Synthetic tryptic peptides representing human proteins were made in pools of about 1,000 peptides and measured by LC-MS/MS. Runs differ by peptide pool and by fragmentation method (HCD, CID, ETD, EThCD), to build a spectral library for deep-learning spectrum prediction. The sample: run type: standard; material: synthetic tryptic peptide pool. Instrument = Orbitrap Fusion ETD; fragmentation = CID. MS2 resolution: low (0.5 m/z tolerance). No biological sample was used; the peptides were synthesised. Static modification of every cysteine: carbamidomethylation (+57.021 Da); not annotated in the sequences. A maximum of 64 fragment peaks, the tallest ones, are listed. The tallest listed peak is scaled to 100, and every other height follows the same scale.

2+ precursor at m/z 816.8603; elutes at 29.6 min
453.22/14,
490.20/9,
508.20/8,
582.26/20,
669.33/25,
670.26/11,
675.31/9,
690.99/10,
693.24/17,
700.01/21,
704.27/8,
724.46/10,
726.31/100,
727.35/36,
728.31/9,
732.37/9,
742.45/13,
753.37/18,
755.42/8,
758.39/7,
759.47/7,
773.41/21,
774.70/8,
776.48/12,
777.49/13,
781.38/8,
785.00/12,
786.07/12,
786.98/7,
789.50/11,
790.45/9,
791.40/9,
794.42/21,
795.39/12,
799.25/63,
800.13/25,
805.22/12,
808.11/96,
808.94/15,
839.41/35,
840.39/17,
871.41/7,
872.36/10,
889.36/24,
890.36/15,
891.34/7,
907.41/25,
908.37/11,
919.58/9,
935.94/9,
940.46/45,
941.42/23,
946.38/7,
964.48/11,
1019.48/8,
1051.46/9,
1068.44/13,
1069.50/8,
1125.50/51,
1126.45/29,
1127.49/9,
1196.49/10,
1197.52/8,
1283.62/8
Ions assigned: 453.22 = y3 +YDR; 582.26 = y4 +E; 669.33 = y5 +S; 726.31 = y6 +G; 839.41 = y7 +L; 940.46 = y8 +T; 1068.44 = y9 +Q; 1125.50 = y10 +G; 1196.49 = y11 +A; 1283.62 = y12 +S; 700.01 = y13²⁺ +D; 773.41 = y14²⁺ +F; 508.20 = b5; 693.24 = b7 +GQ; 794.42 = b8 +T; 907.41 = b9 +L; 964.48 = b10 +G; 1051.46 = b11 +S; 490.20 = b5-H2O; 675.31 = b7-H2O; 889.36 = b9-H2O; 946.38 = b10-H2O; 808.11 = precursor-H2O²⁺; 670.26 = y5+i; 727.35 = y6+i; 795.39 = b8+i; 840.39 = y7+i; 908.37 = b9+i; 941.42 = y8+i; 1069.50 = y9+i; 1126.45 = y10+i; 1197.52 = y11+i
Match: SFDSAGQTLGSEYDR
ID confidence: high
PTMs: none
Elemental formula: C68H101N19O28
Calculated mass: 1631.7063 Da
Cleavages seen: 12 of 14
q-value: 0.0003
Neutral mass: 1631.706 Da
Peptide ends: one end was not made by the enzyme
Stretches of unproven order: Y13-R15